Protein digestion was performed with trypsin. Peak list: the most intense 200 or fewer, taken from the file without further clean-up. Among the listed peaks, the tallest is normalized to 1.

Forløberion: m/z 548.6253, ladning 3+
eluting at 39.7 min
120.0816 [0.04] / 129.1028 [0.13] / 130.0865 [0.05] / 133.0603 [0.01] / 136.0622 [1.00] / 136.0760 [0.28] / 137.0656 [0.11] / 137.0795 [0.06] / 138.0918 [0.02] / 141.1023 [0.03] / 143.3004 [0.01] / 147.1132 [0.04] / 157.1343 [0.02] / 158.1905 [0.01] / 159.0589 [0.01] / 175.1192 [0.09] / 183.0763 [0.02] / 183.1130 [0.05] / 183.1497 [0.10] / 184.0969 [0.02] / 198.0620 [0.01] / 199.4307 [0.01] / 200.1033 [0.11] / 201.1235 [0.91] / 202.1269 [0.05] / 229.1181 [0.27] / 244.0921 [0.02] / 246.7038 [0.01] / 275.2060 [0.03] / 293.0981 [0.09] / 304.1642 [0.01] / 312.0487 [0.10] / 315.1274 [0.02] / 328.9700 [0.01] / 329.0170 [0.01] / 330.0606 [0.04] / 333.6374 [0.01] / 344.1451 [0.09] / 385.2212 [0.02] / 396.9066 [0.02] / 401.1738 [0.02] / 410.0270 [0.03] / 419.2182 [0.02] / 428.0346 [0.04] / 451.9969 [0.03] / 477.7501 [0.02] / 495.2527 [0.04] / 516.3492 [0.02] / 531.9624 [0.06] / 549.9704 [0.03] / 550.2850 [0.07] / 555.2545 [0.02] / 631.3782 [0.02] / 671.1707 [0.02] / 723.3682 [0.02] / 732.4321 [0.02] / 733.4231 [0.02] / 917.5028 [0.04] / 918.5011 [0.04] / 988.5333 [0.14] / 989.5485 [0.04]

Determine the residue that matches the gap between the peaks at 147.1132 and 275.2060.
The residue mass of lysine (K) is 128.0950, which matches the gap of 128.0928.

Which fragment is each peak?
a2 at 201.12, b2 at 229.12, y9 at 988.53, y1-H2O at 129.10, b3 at 344.15, y10-NH3 2+ at 550.29, a2 iso1 at 202.13, y1-NH3 at 130.09, y1 at 147.11, y8 iso1 at 918.50, y8 at 917.50, y2 at 275.21, y6 at 732.43, y4 at 516.35, y5 at 631.38

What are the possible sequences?
DLDLAQANATDQLKK - 0.99

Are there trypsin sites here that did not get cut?
Missed cleavage count: 1; located after K14.

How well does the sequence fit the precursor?
Computed m/z 548.6248, giving +0.9 ppm error.